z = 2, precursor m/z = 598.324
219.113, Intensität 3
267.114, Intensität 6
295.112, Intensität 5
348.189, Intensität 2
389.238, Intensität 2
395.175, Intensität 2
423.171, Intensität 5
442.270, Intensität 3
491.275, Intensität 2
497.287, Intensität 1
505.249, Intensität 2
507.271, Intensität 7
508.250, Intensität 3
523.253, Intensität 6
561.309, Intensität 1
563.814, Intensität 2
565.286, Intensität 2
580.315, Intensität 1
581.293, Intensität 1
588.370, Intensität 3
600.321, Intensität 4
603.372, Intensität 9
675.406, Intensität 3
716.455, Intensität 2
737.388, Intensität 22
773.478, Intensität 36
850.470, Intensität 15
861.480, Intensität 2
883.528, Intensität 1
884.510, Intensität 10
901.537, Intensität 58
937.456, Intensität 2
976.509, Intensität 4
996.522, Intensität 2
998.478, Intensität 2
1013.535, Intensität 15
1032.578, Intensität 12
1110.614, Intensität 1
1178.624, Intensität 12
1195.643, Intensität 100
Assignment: YMQGLK(hib)ELK (prob. 0.90)
PTMs: hydroxyisobutyrylation on K6
Chemical formula: C54H90N12O16S
Explained intensity: 68%
Backbone bonds with an ion: 6 of 8
Neutral mass: 1194.633 Da
Annotated peaks:
m/z 267.114: a(2)
m/z 295.112: b(2)
m/z 389.238: y(3)
m/z 395.175: a(3)
m/z 423.171: b(3)
m/z 442.270: y(7)-H2O²⁺
m/z 603.372: y(4)
m/z 716.455: y(5)
m/z 773.478: y(6)
m/z 883.528: y(7)-H2O
m/z 884.510: y(7)-NH3
m/z 901.537: y(7)
m/z 1032.578: y(8)
m/z 1195.643: precursor

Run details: The sample was sourced from Mus musculus. Digestion: trypsin. Acquisition was done on timsTOF Pro. Peaks come from MaxQuant's processed lists, in which most multiply charged fragments are given as 1+.